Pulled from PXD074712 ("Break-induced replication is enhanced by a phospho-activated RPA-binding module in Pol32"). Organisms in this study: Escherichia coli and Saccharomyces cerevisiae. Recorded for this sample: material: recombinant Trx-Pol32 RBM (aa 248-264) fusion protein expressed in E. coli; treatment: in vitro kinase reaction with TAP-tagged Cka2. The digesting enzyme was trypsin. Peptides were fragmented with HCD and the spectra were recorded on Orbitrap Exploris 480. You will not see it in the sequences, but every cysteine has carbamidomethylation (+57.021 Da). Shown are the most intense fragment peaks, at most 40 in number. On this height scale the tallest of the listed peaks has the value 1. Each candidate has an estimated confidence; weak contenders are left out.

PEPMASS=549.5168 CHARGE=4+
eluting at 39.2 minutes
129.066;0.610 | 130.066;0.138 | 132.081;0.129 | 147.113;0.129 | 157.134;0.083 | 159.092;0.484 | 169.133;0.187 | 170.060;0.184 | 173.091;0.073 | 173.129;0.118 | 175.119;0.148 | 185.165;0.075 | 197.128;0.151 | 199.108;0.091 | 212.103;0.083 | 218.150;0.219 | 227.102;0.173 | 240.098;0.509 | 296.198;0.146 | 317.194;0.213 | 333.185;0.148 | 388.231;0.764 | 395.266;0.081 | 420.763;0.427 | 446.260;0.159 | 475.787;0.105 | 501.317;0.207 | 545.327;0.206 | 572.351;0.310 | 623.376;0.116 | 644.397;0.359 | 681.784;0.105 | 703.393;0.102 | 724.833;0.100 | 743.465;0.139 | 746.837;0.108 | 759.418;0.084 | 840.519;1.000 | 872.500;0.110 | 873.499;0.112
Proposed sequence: WSLVGEHNM(ox)HN(deam)GLMAIAAAR (moderate, 65%); else WSLVGEHN(deam)M(ox)HNGLMAIAAAR (very weak, 15%)
Precursor neutral mass: 2194.038 Da
Assigned peaks, taking the likeliest candidate: imm(W) (159.092), y1 (175.119), y3 (317.194), y4 (388.231), y5 (501.317), y6 (572.351), b12-17^2+ (681.784), y7 (703.393), b13^2+ (746.837), y9 (873.499)